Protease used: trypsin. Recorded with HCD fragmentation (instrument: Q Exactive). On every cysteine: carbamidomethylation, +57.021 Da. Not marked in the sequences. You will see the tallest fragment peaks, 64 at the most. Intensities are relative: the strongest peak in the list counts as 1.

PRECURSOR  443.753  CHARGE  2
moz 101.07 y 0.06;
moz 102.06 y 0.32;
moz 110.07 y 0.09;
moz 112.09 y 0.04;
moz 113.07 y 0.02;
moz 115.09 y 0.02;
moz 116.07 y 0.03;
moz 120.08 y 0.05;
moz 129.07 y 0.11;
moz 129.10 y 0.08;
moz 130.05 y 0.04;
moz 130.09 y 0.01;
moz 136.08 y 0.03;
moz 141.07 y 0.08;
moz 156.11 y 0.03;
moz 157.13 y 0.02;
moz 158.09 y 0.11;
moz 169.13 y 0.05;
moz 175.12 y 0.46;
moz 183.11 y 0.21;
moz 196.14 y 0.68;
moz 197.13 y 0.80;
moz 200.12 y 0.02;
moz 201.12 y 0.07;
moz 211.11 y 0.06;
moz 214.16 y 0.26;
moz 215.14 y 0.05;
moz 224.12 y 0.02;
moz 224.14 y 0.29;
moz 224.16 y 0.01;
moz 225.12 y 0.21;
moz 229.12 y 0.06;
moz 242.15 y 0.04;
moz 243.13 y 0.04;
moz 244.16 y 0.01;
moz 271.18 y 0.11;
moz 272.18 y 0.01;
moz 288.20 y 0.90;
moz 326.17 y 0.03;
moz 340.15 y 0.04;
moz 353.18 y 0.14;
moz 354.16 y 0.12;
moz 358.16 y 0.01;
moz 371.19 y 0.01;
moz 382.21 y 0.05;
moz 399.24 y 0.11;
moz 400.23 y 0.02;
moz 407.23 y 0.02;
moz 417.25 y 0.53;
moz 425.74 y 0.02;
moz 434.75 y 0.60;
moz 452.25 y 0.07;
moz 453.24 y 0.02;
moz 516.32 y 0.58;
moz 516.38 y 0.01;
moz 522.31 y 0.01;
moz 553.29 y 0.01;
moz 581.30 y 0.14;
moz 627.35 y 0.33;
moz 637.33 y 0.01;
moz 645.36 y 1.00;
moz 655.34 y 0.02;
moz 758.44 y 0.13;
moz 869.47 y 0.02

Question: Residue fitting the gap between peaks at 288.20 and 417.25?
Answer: The interval measures 129.05 and matches glutamate (E), residue mass 129.04.

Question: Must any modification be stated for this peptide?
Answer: The answer is no.

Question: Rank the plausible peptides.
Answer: QLEVELR, 99%

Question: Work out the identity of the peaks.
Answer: y1 +R 175.12; y2 +L 288.20; y3 +E 417.25; y4 +V 516.32; y5 +E 645.36; y6 +L 758.44; b2 +QL 242.15; b3 +E 371.19; y1-17 158.09; y2-17 271.18; y3-18 399.24; y5-18 627.35; b2-18 224.14; b2-17 225.12; b3-18 353.18; b3-17 354.16; b4-18 452.25; b4-17 453.24; b5-18 581.30; a1 101.07; a2 214.16; parent-18^2 434.75; internal EV-28 201.12; internal EV-18 211.11; internal LE-28 215.14; internal EV 229.12; internal LE 243.13; internal EVE-18 340.15; internal EVE 358.16; imm(E) 102.06; imm(R-17) 112.09

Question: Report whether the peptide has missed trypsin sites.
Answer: There are none.

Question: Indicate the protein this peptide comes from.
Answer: Desmoplakin (DSP, P15924), residues 1446 to 1452; the same sequence is also encoded elsewhere (other genes: 1).

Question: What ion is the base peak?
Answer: You are looking at y5 at m/z 645.36, which corresponds to the last 5 residues (EVELR), charge 1+.